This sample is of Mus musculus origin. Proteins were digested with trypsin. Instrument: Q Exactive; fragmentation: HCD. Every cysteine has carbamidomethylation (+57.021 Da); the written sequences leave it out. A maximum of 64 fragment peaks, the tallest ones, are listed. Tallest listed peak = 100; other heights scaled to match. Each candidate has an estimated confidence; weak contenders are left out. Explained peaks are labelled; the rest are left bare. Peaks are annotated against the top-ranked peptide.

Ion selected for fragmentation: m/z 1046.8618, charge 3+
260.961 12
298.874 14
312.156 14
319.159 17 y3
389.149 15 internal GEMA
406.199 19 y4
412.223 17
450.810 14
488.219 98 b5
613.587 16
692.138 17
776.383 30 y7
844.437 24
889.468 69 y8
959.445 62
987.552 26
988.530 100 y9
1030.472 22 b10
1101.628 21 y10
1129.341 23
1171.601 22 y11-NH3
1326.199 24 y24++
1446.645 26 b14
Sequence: VGEMAPPNAYTVTDLVEYSIVIEQLSN[Deamidated]GK (fairly high)
Modifications: deamidation on N27 | Molecular formula: C139H220N32O48S | Calculated mass: 3137.5478 Da | Precursor mass error: +5.0 ppm | Bond coverage: 9 of 28 | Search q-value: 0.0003 | Source protein: Dolichyl-diphosphooligosaccharide--protein glycosyltransferase 48 kDa subunit (Ddost, Q3UG68) | Organism: Mus musculus | Measured neutral mass: 3137.564 Da | Order not shown by the fragments: V1-A5, P6-Y10, T11-D14, L15-S19, E23-L25, N27-K29